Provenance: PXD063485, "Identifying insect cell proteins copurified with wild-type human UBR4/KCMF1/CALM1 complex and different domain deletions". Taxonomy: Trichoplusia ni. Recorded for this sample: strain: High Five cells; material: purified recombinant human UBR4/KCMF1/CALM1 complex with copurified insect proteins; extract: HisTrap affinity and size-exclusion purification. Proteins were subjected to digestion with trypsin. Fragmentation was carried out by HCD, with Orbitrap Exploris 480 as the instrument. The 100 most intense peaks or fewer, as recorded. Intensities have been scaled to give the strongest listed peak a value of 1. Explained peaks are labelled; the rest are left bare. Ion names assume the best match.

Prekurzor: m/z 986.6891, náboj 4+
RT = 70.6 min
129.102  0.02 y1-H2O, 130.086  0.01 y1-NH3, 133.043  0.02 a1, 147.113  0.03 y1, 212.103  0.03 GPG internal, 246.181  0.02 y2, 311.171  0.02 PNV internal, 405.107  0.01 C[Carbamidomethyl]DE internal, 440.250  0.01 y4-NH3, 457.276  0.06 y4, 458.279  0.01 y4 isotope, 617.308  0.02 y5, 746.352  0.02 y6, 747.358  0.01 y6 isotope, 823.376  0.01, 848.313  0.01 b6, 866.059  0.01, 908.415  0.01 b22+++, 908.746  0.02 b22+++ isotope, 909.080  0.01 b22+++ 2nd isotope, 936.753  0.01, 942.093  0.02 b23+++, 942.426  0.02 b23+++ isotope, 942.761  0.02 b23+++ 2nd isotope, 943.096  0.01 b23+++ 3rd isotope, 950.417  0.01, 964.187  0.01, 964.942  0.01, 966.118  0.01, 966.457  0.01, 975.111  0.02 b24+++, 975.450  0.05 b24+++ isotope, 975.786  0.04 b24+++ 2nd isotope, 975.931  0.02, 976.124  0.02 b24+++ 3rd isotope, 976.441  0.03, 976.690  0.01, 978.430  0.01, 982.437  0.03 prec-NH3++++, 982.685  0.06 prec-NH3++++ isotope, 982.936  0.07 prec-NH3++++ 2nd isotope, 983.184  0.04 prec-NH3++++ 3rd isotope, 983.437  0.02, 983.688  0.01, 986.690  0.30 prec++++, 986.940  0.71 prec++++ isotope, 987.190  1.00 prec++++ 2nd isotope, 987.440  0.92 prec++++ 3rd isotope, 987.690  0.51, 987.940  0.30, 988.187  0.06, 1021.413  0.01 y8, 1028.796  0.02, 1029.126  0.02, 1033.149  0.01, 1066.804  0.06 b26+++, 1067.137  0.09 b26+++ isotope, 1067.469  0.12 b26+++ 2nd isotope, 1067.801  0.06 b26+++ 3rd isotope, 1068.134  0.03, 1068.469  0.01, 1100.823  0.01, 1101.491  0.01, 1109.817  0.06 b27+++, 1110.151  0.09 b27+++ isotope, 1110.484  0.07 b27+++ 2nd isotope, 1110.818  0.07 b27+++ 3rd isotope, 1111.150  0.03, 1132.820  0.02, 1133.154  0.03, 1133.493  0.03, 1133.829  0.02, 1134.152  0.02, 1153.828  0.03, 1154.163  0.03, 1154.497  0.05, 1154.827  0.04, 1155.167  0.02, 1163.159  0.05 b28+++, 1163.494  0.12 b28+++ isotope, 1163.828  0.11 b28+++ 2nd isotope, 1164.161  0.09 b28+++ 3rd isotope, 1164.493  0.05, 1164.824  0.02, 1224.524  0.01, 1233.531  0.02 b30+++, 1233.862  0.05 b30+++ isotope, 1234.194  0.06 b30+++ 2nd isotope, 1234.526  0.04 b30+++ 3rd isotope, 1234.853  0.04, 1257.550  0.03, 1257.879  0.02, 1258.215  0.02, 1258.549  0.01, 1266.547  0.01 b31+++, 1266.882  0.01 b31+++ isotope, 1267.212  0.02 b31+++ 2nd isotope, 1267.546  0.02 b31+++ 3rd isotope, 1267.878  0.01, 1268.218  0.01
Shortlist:
  C[Carbamidomethyl]NC[Carbamidomethyl]RQEMVTRNLGPGRFQMMQQTVC[Carbamidomethyl]DEC[Carbamidomethyl]PNVK, probability 0.90
Mods: carbamidomethylation on C1, carbamidomethylation on C3, carbamidomethylation on C25 and carbamidomethylation on C28
Molecular formula: C157H259N53O52S7
Precursor error: -0.6 ppm
Bond coverage: 9 of 31
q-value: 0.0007
Protein: DnaJ homolog shv (LOC113493285, A0A7E5VFE9)